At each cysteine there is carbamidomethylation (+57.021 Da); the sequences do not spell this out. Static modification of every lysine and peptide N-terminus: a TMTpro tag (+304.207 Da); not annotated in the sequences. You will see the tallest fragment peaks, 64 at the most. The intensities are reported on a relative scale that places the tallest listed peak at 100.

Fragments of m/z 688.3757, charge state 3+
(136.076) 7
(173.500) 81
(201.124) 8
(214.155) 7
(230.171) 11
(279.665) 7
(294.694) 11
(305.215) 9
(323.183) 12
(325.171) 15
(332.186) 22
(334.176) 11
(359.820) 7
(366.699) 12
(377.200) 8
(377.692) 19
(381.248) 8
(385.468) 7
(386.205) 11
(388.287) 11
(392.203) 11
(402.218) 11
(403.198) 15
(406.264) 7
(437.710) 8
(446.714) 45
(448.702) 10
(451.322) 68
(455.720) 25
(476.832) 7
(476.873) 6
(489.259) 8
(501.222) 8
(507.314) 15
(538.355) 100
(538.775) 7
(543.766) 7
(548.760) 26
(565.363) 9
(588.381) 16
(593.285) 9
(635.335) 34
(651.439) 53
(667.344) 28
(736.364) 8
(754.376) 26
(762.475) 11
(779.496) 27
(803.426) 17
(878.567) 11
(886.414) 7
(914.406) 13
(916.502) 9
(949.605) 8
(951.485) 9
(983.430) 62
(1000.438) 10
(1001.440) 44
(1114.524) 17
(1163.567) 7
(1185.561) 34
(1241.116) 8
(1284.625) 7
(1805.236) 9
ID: TTCSCSLAVQLSK, 99%
Elemental formula: C74[13C]14H153N19[15N]4O28S2 | Precursor error: +0.2 ppm | Matched intensity: 49% | Cleavages seen: 12 of 12 | Measured neutral mass: 2062.105 Da
Assigned peaks: [(201.124, "internal-SL"), (305.215, "cleaved tag"), (381.248, "y(4)-H2O++"), (406.264, "b(1)"), (451.322, "y(1)"), (507.314, "b(2)"), (538.355, "y(2)"), (651.439, "y(3)"), (667.344, "b(3)"), (736.364, "b(4)-H2O"), (754.376, "b(4)"), (762.475, "y(4)-NH3"), (779.496, "y(4)"), (878.567, "y(5)"), (886.414, "a(5)"), (914.406, "b(5)"), (949.605, "y(6)"), (983.430, "b(6)-H2O"), (1001.440, "b(6)"), (1114.524, "b(7)"), (1185.561, "b(8)"), (1284.625, "b(9)")]

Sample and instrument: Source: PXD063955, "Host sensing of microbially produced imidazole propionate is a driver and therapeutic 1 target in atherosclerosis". The sample is from Mus musculus. Protein digestion was performed with trypsin. Peptides were fragmented with HCD and the spectra were recorded on Orbitrap Fusion.